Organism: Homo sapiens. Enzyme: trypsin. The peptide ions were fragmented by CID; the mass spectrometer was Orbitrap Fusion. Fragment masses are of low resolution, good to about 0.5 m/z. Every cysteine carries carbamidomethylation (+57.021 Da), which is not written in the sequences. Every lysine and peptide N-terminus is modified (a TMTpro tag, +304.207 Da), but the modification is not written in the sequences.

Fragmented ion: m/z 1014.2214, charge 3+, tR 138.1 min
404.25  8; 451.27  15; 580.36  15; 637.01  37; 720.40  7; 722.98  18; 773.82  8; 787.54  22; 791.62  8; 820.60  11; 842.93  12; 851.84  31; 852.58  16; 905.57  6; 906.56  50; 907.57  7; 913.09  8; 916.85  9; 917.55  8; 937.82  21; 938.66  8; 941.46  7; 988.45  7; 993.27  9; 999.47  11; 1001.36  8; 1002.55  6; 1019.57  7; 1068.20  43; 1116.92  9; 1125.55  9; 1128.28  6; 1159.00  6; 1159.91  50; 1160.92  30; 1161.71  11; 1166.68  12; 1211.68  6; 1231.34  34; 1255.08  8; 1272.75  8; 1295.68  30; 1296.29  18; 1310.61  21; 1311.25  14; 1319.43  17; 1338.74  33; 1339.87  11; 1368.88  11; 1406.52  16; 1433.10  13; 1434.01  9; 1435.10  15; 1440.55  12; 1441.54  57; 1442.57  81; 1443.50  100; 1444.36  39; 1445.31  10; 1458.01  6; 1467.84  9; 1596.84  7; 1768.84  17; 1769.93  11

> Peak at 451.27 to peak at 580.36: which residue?
Gap of 129.09 observed, consistent with residue mass 129.04 for glutamate (E).

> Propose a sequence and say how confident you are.
VQSTADIFGDEEGDLFKEK
ID confidence: 0.99

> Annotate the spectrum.
ion	m/z
b1	404.25
y1	451.27
y2	580.36
y5^2	637.01
b4	720.40
y7^2	722.98
y8^2	787.54
b5	791.62
y9^2	851.84
b6	906.56
b6 isotope	907.57
b15^2	941.46
b7	1019.57
y13^2	1068.20
y14^2	1125.55
y4	1159.91
y4 isotope	1160.92
b8	1166.68
y16^2	1211.68
b17^2	1231.34
y17^2	1255.08
y5	1272.75
b18^2	1295.68
y18^2	1319.43
b10	1338.74
b10 isotope	1339.87
b11	1467.84
b12	1596.84
b14	1768.84
b14 isotope	1769.93

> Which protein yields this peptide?
WASH complex subunit 2A (WASHC2A, Q641Q2), residues 476 to 494; number of other genes with the same peptide: 1.

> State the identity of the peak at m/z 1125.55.
That peak, m/z 1125.55, is y14^2: the last 14 residues (DIFGDEEGDLFKEK), charge 2+.

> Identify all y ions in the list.
y1, y2, y4, y5, y7, y8, y9, y13, y14, y16, y17 and y18.